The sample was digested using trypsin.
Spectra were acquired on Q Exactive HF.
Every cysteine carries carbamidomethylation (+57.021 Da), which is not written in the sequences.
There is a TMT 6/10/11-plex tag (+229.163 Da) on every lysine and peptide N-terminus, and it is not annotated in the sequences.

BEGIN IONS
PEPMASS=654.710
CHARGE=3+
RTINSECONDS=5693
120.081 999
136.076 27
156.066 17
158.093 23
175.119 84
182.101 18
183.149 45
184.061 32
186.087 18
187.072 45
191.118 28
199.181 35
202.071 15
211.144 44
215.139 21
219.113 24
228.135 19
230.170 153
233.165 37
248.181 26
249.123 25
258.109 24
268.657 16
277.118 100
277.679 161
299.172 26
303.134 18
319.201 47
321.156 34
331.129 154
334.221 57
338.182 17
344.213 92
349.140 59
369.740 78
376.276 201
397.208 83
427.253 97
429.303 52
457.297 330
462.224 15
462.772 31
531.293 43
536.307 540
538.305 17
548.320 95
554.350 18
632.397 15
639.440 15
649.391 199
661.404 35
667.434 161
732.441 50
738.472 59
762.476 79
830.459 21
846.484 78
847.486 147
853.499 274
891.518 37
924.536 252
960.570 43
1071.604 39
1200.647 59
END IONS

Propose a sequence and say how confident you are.
NLPLADAFELICK
Assignment confidence: 99%
Next best: none

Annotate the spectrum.
120.081,imm F
536.307,y(2)
457.297,b(2)
853.499,b(6)
924.536,b(7)
376.276,y(1)
649.391,y(3)
667.434,b(4)
230.170,whole tag
277.118,FE internal
344.213,b(1)
397.208,PLAD internal
762.476,y(4)
1200.647,b(9)
738.472,b(5)
429.303,a(2)
183.149,LP-CO internal
187.072,AD internal
211.144,LP internal
1071.604,b(8)
891.518,y(5)
191.118,AF-CO internal
249.123,FE-CO internal
258.109,ADA internal
219.113,AF internal
554.350,b(3)
268.657,y(2)++
639.440,a(4)